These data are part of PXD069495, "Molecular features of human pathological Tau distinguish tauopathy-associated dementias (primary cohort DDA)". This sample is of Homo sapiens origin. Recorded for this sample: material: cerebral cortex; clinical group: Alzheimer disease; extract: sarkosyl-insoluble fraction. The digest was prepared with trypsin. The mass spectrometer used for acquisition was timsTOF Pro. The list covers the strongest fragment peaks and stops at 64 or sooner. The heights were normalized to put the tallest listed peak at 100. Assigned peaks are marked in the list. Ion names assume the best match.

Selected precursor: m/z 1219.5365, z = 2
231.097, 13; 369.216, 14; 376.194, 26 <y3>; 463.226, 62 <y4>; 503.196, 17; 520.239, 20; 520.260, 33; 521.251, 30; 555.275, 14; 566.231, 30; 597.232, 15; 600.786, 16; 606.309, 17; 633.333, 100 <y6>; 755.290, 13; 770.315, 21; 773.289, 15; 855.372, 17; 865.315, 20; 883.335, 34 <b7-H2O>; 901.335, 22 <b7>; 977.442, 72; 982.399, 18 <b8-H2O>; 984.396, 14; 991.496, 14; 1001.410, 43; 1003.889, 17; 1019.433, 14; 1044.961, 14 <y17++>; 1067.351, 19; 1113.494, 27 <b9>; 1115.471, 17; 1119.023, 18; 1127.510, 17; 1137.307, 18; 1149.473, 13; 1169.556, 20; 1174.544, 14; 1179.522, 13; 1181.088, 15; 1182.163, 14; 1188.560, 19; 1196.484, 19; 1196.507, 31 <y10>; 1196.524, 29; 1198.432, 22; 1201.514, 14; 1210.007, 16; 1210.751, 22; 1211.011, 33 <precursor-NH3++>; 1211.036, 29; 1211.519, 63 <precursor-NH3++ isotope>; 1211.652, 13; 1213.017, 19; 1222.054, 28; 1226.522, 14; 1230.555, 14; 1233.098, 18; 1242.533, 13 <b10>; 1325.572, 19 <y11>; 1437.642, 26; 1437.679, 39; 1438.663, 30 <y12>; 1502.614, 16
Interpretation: EGYC[+71.0371]FTEVLQ[+0.9840]NM[+15.9949]C[+71.0371]QIGSSNR [leaning]; EGYC[+71.0371]FTEVLQNM[+15.9949]C[+71.0371]QIGSSNR via the M+1 peak [doubtful]
Measured neutral mass: 2437.058 Da